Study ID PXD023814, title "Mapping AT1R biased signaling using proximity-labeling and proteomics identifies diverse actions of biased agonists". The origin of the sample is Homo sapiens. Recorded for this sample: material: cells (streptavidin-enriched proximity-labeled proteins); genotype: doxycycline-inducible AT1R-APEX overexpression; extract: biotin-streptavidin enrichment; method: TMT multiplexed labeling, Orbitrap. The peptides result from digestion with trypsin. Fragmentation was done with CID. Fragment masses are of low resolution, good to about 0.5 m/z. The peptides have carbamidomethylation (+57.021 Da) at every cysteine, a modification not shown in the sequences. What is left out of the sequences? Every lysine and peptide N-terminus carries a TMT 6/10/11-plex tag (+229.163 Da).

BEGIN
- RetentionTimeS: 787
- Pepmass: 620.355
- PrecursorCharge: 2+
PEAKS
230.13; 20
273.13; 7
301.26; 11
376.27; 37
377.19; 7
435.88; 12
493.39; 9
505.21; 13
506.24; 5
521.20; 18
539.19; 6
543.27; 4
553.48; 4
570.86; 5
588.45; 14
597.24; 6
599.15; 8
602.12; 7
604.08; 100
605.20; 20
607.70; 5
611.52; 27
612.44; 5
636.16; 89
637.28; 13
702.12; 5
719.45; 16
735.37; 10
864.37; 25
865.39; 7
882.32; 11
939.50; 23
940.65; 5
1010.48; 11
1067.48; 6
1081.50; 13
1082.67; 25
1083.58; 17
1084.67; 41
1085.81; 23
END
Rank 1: AGYDVEK
Confidence: secure, 99%
Mods: only the fixed ones
Theoretical neutral mass: 1238.6912 Da
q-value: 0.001
Peak annotations: 604.08 y3+, 636.16 b4+, 376.27 y1+, 611.52 precursor-H2O++, 864.37 b6+, 939.50 y6+, 605.20 y3+ isotope, 521.20 b3+, 719.45 y4+, 505.21 y2+, 637.28 b4+ isotope, 301.26 b1+, 882.32 y5+, 735.37 b5+, 493.39 a3+, 273.13 a1+, 377.19 y1+ isotope, 940.65 y6+ isotope, 506.24 y2+ isotope